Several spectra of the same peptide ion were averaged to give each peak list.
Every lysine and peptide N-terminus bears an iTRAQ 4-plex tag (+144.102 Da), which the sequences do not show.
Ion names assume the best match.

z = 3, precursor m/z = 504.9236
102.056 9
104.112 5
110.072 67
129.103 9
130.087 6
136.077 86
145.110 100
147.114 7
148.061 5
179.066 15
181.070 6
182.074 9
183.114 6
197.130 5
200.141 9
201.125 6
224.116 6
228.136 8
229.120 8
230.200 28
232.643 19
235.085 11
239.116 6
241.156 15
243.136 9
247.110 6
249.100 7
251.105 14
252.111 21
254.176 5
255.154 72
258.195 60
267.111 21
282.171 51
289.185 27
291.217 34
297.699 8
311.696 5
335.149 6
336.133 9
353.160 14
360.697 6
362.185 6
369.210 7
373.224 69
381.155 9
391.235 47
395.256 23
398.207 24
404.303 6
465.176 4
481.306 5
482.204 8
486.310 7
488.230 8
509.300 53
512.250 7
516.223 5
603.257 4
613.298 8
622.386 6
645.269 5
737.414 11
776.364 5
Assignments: 398.21 (y3 +HEL) | 512.25 (y4 +N) | 613.30 (y5 +T) | 776.36 (y6 +Y) | 282.17 (b1 +H) | 395.26 (b2 +I) | 509.30 (b3 +N) | 255.15 (b3++) | 622.39 (b4 +I) | 311.70 (b4++) | 737.41 (b5 +D) | 369.21 (b5++) | 243.14 (y2-H2O) | 360.70 (b5-NH3++) | 254.18 (a1) | 481.31 (a3) | 335.15 (int TNH-H2O) | 353.16 (int TNH) | 381.16 (int NHE) | 482.20 (int TNHE) | 516.22 (int YTNH) | 102.06 (imm. E) | 110.07 (imm. H) | 136.08 (imm. Y) | 145.11 (tag ion)
Rank 1: HINIDYTNHEL, almost certain
Mods: only the fixed ones
Chemical formula: C64[13C]3H101N18[15N]O21
Calculated mass: 1511.7490 Da
Explained intensity: 52%
Stretches of unproven order: H9-L11

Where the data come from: Derived from Plasmodium falciparum. Fragmentation was carried out by HCD.